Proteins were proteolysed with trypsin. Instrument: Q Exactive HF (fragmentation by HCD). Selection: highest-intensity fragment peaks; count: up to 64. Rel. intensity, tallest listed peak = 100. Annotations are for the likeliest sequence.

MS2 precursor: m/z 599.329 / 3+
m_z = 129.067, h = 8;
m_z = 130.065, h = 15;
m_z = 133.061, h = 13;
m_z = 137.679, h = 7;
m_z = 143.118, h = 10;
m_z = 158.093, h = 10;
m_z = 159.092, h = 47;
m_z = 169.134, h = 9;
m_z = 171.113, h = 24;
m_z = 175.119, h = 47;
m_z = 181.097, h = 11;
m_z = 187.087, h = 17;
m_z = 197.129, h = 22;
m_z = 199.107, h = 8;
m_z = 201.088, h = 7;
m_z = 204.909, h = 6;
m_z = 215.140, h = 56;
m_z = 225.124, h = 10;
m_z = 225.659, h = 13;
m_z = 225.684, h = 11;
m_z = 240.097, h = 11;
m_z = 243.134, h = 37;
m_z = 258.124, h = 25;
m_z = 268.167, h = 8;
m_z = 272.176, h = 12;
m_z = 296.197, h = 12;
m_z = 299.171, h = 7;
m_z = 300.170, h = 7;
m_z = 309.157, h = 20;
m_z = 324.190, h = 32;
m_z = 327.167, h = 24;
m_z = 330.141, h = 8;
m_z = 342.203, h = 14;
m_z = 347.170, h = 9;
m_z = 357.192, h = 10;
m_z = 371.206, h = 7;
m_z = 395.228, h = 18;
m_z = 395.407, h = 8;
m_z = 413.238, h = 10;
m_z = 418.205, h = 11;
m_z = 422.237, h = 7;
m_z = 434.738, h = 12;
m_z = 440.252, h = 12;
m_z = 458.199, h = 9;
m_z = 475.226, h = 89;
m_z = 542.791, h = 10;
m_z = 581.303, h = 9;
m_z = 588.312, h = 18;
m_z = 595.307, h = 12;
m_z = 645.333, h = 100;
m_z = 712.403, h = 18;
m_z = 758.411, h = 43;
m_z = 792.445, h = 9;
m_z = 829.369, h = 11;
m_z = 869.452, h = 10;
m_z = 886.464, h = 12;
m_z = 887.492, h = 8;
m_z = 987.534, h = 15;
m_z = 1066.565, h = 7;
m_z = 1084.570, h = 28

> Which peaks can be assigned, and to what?
* 175.119 = y1
* 347.170 = y3
* 418.205 = y4
* 475.226 = y5
* 588.312 = y6
* 645.333 = y7
* 758.411 = y8
* 886.464 = y9
* 987.534 = y10
* 1084.570 = y11
* 542.791 = y11^2
* 243.134 = b2
* 342.203 = b3
* 413.238 = b4
* 712.403 = b6
* 158.093 = y1-NH3
* 330.141 = y3-NH3
* 458.199 = y5-NH3
* 869.452 = y9-NH3
* 434.738 = y9-H2O^2
* 1066.565 = y11-H2O
* 225.124 = b2-H2O
* 324.190 = b3-H2O
* 395.228 = b4-H2O
* 581.303 = b5-H2O
* 215.140 = a2
* 129.067 = int. GA
* 143.118 = int. VA-CO
* 171.113 = int. VA
* 181.097 = int. PT-H2O
* 199.107 = int. PT
* 258.124 = int. AW
* 272.176 = int. WL-CO
* 299.171 = int. QLG
* 300.170 = int. WL
* 309.157 = int. PTQ-H2O
* 327.167 = int. PTQ
* 357.192 = int. VAW
* 371.206 = int. AWL
* 440.252 = int. LPTQ
* 159.092 = imm W

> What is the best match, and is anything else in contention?
ELVAWLPTQLGLGAGDR (prob. 0.99)

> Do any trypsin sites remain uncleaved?
There are none.

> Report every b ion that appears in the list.
b2, b3, b4 and b6.

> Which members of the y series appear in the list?
y1, y3, y4, y5, y6, y7, y8, y9, y10 and y11.

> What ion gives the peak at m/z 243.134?
The m/z 243.134 peak is b2, meaning the first 2 residues (EL), charge 1+.